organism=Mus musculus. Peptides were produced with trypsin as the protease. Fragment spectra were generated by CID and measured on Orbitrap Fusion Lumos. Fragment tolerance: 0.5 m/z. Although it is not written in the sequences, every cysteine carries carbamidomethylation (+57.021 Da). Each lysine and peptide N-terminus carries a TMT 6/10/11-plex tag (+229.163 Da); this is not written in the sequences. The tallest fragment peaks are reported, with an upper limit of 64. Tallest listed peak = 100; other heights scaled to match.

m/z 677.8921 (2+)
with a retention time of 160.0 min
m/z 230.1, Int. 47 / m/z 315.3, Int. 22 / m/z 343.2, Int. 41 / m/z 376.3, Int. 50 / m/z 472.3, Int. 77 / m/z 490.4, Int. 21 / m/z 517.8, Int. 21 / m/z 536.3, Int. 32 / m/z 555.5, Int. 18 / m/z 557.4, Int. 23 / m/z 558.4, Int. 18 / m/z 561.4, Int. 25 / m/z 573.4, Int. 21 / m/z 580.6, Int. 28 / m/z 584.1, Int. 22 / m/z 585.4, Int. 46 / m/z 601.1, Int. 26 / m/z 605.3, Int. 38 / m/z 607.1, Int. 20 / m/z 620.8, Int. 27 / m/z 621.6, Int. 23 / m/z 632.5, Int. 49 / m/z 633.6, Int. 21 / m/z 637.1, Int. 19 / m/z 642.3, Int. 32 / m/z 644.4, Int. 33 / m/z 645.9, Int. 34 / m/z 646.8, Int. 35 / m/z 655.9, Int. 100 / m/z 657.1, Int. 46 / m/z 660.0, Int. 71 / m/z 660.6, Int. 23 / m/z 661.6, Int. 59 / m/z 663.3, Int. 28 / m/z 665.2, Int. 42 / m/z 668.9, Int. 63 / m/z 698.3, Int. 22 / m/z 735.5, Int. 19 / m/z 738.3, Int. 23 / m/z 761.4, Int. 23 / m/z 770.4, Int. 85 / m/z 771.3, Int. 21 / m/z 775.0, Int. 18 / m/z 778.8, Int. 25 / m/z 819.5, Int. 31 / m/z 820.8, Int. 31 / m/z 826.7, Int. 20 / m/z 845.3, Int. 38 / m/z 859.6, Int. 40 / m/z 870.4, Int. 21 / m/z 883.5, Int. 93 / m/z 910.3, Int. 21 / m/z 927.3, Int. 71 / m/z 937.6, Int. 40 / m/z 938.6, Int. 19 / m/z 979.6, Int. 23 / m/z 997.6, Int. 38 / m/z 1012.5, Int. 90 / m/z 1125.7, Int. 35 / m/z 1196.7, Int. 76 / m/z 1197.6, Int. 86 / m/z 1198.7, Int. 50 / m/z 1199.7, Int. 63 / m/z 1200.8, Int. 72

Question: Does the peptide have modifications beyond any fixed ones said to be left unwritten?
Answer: None to report.

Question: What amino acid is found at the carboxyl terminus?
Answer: Lysine, written K.

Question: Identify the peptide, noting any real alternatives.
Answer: LELSFCK
Confidence: 0.95

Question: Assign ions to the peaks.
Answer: a_1 = 315.3, b_1 = 343.2, y_1 = 376.3, b_2 = 472.3, y_2 = 536.3, a_3 = 557.4, b_3 = 585.4, precursor-H2O++ = 668.9, y_4 = 770.4, y_4 13C = 771.3, b_5 = 819.5, y_5 = 883.5, b_6 = 979.6, y_6 = 1012.5

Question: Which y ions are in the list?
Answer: y1, y2, y4, y5 and y6.

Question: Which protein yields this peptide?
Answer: N-myc-interactor (Nmi, O35309), residues 178 to 184.

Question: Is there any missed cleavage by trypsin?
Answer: No missed cleavages.